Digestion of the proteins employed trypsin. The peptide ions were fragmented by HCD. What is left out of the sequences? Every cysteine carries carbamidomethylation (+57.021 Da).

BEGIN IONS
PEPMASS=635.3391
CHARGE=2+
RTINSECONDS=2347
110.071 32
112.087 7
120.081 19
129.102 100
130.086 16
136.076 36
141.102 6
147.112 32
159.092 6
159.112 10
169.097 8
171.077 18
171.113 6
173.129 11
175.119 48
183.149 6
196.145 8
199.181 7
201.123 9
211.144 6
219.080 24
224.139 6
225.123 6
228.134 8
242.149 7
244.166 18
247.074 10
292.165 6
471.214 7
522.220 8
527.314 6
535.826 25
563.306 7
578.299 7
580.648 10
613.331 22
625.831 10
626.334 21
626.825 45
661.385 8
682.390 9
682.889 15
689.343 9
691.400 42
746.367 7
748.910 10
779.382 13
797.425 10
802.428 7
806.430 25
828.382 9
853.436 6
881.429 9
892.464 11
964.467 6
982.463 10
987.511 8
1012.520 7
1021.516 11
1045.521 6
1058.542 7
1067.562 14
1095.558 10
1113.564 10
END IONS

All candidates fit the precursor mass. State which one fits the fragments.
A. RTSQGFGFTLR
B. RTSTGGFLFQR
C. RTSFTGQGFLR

The answer is RTSQGFGFTLR, option A. Series b and y, matched ions: 7 for A, 4 for B and 5 for C.

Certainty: near certain, 99%
What each peak is: 175.119 = y1; 626.825 = parent-NH3^2; 626.334 = parent-H2O^2; 120.081 = imm(F); 1067.562 = a10; 797.425 = y7; 1113.564 = y10; 1095.558 = b10; 982.463 = b9; 881.429 = b8; 112.087 = imm(R-NH3); 1012.520 = y9; 853.436 = a8; 964.467 = b9-H2O